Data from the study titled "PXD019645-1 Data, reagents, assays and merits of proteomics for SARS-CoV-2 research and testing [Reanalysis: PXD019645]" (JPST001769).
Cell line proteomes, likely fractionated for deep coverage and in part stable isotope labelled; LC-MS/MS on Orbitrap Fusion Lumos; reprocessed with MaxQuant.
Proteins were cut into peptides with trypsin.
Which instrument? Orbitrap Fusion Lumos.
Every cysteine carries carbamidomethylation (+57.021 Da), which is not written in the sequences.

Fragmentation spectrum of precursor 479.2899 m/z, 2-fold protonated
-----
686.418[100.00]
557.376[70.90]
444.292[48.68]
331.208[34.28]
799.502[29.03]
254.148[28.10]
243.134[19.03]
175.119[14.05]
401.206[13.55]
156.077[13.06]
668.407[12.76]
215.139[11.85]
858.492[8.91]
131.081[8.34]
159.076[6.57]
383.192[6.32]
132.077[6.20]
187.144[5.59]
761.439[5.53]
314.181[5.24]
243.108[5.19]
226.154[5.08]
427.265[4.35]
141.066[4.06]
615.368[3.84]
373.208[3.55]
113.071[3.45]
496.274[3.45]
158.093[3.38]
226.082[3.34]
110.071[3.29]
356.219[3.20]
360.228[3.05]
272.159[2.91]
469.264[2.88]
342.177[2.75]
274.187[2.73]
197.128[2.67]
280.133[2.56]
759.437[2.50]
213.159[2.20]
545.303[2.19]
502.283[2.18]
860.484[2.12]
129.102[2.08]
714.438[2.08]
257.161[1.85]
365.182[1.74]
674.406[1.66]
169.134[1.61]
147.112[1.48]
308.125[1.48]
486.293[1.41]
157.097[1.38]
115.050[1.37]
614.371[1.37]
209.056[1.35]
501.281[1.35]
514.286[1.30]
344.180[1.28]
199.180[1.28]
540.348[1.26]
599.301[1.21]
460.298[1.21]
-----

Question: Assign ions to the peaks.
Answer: 175.119 (y1); 274.187 (y2); 331.208 (y3); 444.292 (y4); 557.376 (y5); 686.418 (y6); 799.502 (y7); 159.076 (b2); 272.159 (b3); 401.206 (b4); 514.286 (b5); 158.093 (y1-NH3); 257.161 (y2-NH3); 314.181 (y3-NH3); 427.265 (y4-NH3); 540.348 (y5-NH3); 668.407 (y6-H2O); 141.066 (b2-H2O); 254.148 (b3-H2O); 383.192 (b4-H2O); 496.274 (b5-H2O); 131.081 (a2); 373.208 (a4); 486.293 (a5); 129.102 (int(GV-CO)); 157.097 (int(GV)); 187.144 (int(TI-CO)); 197.128 (int(TI-H2O)); 215.139 (int(TI)); 243.134 (int(IE)); 344.180 (int(TIE)); 356.219 (int(IEI))

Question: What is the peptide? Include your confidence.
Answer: GTIEILGVR
Reliability: near certain

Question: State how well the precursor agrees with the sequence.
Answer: The computed m/z is 479.2900; the error is therefore -0.2 ppm.

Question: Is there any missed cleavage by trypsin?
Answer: No missed sites.